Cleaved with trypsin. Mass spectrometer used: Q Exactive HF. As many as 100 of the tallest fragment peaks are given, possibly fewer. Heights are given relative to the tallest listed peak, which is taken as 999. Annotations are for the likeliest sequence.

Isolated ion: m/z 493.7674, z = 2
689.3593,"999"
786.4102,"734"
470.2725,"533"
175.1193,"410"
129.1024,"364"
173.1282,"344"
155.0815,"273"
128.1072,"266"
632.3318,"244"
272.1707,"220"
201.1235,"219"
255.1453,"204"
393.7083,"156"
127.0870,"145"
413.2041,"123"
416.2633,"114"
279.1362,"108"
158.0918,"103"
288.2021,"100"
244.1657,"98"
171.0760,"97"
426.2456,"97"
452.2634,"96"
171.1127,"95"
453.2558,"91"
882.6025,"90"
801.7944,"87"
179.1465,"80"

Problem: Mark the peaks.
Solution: 175.1193 -> y1 +R | 288.2021 -> y2 +I | 416.2633 -> y3 +Q | 632.3318 -> y5 +SE | 689.3593 -> y6 +G | 786.4102 -> y7 +P | 393.7083 -> y7^2+ | 201.1235 -> b2 +VT | 158.0918 -> y1-17 | 173.1282 -> a2 | 127.0870 -> int. PG-28 | 155.0815 -> int. PG

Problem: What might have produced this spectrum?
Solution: VTPGSEQIR
Certainty: very strong

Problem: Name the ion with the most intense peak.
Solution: You are looking at y6 at m/z 689.3593, which corresponds to the last 6 residues (GSEQIR), charge 1+.